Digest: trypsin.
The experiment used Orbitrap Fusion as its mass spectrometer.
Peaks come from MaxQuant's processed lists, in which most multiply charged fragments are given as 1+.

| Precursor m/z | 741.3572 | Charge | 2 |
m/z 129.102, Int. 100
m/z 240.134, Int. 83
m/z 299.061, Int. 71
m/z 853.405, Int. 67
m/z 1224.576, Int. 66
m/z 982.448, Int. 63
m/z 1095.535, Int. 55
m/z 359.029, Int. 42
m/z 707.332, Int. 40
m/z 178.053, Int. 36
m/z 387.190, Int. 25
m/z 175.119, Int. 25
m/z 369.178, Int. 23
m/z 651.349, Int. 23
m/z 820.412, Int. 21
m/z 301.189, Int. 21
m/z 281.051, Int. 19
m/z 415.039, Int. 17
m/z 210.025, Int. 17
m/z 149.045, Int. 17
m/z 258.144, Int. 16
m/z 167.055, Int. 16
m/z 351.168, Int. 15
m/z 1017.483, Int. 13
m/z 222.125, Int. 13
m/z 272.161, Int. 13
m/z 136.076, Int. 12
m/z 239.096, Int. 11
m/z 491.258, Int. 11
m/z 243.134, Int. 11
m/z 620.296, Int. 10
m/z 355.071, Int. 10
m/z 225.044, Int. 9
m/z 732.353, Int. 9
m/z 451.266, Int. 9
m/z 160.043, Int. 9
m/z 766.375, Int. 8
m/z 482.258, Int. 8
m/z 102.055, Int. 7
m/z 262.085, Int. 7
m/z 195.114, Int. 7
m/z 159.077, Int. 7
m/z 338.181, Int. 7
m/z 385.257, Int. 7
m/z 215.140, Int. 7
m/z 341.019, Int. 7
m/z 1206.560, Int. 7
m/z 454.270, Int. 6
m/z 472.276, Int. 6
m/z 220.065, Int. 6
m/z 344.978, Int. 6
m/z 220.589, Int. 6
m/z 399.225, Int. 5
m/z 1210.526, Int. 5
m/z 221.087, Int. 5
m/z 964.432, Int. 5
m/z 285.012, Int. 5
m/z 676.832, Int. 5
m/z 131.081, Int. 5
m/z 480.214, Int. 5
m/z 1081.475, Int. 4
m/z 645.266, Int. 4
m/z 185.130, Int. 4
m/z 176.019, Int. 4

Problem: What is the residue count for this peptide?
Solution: 12 residues.

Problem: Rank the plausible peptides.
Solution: EKELESDAELYR 99%

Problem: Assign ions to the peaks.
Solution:
  102.055 a1
  136.076 Y immonium
  175.119 y1
  215.140 internal EL-CO
  240.134 b2-H2O
  243.134 internal EL
  258.144 b2
  338.181 y2
  369.178 b3-H2O
  387.190 b3
  451.266 y3
  482.258 b4-H2O
  651.349 y5
  676.832 y11++
  732.353 precursor-H2O++
  766.375 y6
  853.405 y7
  964.432 y8-H2O
  982.448 y8
  1095.535 y9
  1206.560 y10-H2O
  1224.576 y10

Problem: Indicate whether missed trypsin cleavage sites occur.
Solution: 1, located after K2.

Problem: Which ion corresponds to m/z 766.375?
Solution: Peak at m/z 766.375, assigned y6: the last 6 residues (DAELYR), charge 1+.

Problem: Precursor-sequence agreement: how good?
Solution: The calculated m/z is 741.3596, so the error is -3.2 ppm.